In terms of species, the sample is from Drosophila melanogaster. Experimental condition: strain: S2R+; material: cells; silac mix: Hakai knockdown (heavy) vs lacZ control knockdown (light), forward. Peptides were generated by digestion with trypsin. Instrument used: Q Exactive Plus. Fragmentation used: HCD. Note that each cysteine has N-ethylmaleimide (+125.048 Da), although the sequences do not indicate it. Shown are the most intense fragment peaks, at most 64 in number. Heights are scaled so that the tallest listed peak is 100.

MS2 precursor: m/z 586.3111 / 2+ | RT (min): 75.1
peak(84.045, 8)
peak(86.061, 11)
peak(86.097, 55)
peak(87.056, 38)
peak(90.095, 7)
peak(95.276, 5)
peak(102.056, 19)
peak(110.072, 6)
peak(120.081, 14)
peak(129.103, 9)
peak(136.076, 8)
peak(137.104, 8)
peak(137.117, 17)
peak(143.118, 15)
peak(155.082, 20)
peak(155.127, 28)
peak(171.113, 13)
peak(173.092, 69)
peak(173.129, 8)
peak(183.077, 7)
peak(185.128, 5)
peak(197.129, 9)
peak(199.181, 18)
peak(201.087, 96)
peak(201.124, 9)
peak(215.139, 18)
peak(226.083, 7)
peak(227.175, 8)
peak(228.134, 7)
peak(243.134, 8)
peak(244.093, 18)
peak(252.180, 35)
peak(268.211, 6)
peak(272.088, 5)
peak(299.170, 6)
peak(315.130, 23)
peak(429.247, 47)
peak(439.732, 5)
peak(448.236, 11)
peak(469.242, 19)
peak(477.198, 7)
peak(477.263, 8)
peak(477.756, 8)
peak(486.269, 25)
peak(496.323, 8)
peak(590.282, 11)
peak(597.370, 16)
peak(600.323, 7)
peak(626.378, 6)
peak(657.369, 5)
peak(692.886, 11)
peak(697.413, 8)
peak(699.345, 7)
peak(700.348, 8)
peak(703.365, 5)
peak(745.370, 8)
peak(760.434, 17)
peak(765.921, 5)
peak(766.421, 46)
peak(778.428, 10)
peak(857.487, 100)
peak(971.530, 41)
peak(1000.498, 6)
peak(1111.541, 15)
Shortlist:
#1 AENPYTDIIK[Label:13C(6)15N(2)] 0.99
Elemental formula: C46[13C]6H82N10[15N]2O18; Theoretical neutral mass: 1170.6012 Da; Bonds covered: 7 of 9; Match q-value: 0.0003; From protein: Dynein light intermediate chain (Dlic, Q9VZ20); Order not fixed by the main ion series: A1-E2, D7-I8
Peak identities: 84.045: imm E-H2O, 86.097: imm L/I, 87.056: imm N, 102.056: imm E, 136.076: imm Y, 137.117: y1-H2O, 155.127: y1, 173.092: a2, 183.077: b2-H2O, 199.181: internal II-CO, 201.087: b2, 226.083: internal EN-H2O, 227.175: internal II, 244.093: internal EN, 268.211: y2, 315.130: b3, 429.247: y7++, 477.198: internal PYTD, 477.263: y8-H2O++, 477.756: y8-NH3++, 486.269: y8++, 496.323: y4, 590.282: internal PYTDI, 597.370: y5, 703.365: internal PYTDII, 760.434: y6, 857.487: y7, 971.530: y8